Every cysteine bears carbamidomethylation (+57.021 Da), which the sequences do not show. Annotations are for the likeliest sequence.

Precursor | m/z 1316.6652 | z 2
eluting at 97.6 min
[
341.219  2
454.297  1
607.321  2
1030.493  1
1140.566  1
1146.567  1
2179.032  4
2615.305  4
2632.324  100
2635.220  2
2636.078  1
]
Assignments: 607.321: y5, 1140.566: y10, 2179.032: y19, 1146.567: y20^2, 341.219: b3, 454.297: b4, 2632.324: prec
Plausible peptides:
- LVQLPNTTDSFLYLGAEYMSTIR (prob. 0.60)
- other (prob. 0.40)

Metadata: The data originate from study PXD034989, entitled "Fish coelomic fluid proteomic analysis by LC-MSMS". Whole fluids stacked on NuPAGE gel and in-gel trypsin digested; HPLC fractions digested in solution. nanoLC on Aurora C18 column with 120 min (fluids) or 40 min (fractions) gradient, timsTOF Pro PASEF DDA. The protease here was trypsin. Recorded on timsTOF Pro.